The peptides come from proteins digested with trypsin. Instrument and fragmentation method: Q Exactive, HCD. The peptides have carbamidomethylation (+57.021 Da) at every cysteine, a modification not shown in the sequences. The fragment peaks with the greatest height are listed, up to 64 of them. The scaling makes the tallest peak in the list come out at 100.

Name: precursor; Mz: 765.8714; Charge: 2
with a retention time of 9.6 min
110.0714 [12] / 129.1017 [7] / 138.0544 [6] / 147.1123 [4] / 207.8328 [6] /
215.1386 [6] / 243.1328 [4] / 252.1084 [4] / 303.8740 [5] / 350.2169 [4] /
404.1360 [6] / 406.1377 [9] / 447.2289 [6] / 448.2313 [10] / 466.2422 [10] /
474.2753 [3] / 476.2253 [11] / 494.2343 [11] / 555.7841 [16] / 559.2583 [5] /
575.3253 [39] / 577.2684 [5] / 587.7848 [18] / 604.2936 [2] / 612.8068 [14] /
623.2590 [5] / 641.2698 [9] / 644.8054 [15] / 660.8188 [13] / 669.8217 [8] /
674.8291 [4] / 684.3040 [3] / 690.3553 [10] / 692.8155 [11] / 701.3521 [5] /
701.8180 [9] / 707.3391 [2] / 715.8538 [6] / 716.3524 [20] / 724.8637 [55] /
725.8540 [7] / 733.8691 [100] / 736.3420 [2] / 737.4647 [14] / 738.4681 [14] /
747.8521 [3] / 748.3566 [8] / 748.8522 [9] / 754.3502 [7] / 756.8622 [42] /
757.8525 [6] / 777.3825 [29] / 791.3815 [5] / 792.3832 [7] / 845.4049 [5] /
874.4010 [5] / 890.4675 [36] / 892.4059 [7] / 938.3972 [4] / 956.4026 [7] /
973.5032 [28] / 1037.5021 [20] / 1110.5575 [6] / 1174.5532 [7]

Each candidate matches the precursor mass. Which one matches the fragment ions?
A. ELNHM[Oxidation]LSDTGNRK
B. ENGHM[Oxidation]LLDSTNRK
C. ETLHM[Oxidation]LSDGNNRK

Candidate A: ELNHM[Oxidation]LSDTGNRK. Count the b and y ions that match: 17 for A, 3 for B and 3 for C.

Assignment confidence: 0.99
What each peak is: 147.11 [y1], 474.28 [y4], 575.33 [y5], 690.36 [y6], 777.38 [y7], 890.47 [y8], 1037.50 [y9], 1174.55 [y10], 587.78 [y10++], 644.81 [y11++], 701.35 [y12++], 243.13 [b2], 494.23 [b4], 641.27 [b5], 754.35 [b6], 956.40 [b8], 692.82 [b12++], 129.10 [y1-H2O], 973.50 [y9-CH4SO], 1110.56 [y10-CH4SO], 555.78 [y10-CH4SO++], 612.81 [y11-CH4SO++], 476.23 [b4-H2O], 577.27 [b5-CH4SO], 623.26 [b5-H2O], 736.34 [b6-H2O], 938.40 [b8-H2O], 684.30 [b12-NH3++], 215.14 [a2], 466.24 [a4], 733.87 [precursor-CH4SO++], 756.86 [precursor-H2O++], 252.11 [internal NH], 110.07 [H immonium]